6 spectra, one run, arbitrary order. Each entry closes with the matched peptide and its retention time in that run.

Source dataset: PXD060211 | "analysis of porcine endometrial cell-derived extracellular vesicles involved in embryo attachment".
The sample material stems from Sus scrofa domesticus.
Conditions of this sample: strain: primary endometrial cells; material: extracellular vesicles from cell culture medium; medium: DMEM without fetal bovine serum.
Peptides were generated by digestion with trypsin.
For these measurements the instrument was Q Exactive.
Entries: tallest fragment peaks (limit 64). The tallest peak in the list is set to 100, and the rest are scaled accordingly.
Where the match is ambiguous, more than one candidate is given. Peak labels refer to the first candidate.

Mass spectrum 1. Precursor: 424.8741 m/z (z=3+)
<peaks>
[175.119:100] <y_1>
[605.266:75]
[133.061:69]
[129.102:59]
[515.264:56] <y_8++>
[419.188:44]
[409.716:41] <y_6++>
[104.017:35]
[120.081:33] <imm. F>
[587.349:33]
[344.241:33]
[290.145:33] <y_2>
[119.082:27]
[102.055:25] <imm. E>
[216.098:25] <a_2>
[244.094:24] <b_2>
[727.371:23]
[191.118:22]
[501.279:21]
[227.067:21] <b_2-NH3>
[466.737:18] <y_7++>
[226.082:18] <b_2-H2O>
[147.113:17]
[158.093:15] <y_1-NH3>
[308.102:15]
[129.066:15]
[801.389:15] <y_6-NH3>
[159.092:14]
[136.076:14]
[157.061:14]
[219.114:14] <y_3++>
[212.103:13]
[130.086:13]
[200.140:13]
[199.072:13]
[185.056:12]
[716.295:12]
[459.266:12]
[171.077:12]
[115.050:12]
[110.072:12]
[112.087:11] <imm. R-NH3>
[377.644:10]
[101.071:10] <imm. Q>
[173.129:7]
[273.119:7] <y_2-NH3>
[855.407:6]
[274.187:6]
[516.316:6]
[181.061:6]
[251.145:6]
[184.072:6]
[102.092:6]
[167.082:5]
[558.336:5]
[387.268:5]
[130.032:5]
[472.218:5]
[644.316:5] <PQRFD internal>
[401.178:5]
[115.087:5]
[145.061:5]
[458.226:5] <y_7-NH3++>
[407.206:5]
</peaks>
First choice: NEPNPQRFDR
Confidence in the match: 0.99
Could also be: none found
RT: 22.8 min

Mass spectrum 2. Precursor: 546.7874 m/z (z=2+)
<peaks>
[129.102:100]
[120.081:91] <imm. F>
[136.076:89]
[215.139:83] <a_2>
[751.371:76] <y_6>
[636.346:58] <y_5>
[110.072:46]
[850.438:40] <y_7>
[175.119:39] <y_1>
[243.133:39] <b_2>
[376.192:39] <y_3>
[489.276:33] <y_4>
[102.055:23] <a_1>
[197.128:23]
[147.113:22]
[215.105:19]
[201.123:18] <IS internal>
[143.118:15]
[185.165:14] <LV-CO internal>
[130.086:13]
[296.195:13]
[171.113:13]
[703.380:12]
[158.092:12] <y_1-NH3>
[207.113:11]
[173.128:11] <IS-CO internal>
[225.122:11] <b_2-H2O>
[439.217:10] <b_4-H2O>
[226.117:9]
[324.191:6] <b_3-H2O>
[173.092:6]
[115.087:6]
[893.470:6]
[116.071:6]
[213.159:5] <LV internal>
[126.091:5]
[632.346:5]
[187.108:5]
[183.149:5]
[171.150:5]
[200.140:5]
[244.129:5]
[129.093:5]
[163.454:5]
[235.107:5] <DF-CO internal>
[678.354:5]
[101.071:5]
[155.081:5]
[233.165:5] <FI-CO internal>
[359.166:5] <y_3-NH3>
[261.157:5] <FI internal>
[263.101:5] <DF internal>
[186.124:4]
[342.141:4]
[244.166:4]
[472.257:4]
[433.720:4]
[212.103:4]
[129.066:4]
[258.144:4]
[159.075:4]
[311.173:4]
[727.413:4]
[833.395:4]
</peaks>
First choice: ELVDFISNR
Confidence in the match: 0.99
Could also be: none found
RT: 63.2 min

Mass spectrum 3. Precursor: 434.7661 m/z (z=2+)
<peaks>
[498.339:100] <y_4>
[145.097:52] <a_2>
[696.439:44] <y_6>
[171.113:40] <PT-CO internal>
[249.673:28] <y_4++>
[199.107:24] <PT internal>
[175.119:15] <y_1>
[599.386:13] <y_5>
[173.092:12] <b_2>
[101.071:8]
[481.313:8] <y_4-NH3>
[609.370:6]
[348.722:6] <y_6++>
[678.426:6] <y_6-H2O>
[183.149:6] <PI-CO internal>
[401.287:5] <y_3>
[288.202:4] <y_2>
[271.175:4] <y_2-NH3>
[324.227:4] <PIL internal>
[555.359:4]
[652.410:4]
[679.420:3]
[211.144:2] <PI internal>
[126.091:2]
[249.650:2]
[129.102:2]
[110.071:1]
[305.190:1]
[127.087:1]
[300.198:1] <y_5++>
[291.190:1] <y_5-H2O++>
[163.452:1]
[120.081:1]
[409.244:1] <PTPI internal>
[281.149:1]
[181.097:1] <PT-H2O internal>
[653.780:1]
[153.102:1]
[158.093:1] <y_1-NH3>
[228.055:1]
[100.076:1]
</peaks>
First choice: TAPTPILR
Confidence in the match: 0.99
Could also be: none found
RT: 33.3 min

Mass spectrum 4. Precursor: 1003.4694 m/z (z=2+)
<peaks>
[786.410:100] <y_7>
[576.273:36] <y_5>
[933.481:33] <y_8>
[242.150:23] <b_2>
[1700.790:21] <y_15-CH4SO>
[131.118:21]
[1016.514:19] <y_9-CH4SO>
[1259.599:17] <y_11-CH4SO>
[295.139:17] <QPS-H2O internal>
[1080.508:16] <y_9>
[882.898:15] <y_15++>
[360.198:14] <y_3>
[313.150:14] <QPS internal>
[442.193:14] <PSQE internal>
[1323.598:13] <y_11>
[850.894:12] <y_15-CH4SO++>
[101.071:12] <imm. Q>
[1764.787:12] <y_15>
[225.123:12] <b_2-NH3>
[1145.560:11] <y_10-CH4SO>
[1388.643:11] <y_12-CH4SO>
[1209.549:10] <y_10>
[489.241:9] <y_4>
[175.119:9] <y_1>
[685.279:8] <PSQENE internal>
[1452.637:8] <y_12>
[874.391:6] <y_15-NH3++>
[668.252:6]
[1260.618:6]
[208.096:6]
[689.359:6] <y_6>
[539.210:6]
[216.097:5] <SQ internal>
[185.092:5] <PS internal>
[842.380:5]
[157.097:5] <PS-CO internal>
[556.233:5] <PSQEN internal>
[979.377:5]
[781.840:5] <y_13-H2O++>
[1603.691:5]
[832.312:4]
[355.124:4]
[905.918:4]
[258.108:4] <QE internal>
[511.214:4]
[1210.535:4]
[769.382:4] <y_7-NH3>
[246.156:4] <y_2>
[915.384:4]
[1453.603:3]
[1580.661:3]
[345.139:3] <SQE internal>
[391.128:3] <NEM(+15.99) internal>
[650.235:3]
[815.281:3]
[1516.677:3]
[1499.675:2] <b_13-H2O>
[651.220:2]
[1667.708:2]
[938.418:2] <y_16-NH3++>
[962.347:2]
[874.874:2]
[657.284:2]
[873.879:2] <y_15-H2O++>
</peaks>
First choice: LQPSQENEM(+15.99)FPISENAR
Confidence in the match: 0.99
Could also be: none found
RT: 49.1 min

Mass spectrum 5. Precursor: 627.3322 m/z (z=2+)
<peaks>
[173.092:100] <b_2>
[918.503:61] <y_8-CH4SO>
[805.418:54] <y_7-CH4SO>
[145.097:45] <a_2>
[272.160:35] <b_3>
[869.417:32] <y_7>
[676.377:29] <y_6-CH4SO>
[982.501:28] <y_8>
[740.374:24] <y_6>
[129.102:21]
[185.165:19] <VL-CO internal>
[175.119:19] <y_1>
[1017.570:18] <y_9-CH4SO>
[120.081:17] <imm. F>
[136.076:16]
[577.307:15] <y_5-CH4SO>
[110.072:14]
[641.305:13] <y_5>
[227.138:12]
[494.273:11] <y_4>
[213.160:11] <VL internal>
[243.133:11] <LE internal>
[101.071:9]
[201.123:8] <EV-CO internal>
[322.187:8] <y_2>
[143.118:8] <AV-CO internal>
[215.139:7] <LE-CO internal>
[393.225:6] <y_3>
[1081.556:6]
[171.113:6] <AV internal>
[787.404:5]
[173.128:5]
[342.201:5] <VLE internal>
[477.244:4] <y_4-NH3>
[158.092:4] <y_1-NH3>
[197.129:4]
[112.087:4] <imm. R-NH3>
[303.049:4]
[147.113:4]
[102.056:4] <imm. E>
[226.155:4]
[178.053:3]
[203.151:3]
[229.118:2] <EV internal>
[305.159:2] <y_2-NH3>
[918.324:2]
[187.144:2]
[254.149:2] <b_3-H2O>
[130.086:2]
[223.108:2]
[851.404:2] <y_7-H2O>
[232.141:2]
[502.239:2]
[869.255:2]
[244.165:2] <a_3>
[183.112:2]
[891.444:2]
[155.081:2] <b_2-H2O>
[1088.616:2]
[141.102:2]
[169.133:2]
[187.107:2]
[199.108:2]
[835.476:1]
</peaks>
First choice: TAVLEVM(+15.99)TAFR
Confidence in the match: 0.99
Could also be: none found
RT: 59.3 min

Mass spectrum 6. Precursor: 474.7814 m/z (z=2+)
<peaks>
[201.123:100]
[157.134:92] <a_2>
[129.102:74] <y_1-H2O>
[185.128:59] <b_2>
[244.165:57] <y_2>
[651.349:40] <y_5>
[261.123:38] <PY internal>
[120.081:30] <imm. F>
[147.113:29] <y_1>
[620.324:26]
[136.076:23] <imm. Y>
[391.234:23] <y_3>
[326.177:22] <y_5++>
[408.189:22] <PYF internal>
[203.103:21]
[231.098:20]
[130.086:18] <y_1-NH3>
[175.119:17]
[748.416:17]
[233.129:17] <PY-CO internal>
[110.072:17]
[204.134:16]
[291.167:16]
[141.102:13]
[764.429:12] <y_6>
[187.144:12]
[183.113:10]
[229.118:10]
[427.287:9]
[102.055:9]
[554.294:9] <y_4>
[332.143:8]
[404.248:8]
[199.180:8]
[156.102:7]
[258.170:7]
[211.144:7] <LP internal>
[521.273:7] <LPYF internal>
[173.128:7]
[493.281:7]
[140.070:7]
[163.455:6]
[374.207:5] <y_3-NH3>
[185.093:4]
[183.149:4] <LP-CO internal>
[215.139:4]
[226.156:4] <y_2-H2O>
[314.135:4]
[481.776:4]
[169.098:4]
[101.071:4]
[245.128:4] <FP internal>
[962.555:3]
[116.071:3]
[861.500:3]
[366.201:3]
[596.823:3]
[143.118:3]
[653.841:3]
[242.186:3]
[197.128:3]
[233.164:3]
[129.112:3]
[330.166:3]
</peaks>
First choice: AILPYFPK
Confidence in the match: 0.99
Could also be: none found
Further peaks fit a co-eluting peptide: DLTETLKSELSGK [z=3] - 204.134 = y_2, 229.118 = b_2, 291.167 = y_3, 330.166 = b_3, 404.248 = y_4, 620.324 = y_6, 748.416 = y_7, 861.500 = y_8, 962.555 = y_9
RT: 66.9 min